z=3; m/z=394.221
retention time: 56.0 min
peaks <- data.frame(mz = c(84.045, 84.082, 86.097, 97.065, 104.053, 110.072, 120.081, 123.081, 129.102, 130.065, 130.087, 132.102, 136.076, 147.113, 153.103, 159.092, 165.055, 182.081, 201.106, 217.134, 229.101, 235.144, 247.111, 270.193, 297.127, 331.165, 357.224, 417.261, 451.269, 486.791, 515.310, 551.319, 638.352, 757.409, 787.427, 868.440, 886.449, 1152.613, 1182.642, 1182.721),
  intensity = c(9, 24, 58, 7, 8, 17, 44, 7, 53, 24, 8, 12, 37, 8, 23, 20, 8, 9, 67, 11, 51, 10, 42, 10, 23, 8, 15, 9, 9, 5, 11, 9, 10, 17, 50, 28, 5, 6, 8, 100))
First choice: RISWSFKEK - high
Formula: C55H85N15O14
Explained intensity: 30%
Backbone bonds with an ion: 5 of 8
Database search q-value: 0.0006
From protein: Ribonuclease P protein subunit p40 (RPP40, O75818)
Location: 164-172
Species: Homo sapiens
Neutral mass: 1179.641 Da
Peak identities:
mz,ion
84.045,immonium E-H2O
84.082,immonium K-NH3
86.097,immonium L/I
120.081,immonium F
129.102,y1-H2O
130.087,y1-NH3
147.113,y1
159.092,immonium W
270.193,b2
357.224,b3
551.319,y4
638.352,y5

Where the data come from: Source organism: Homo sapiens. The peptides under study were measured in the absence of a protease digestion step. The mass spectrometer used for acquisition was Q Exactive HF.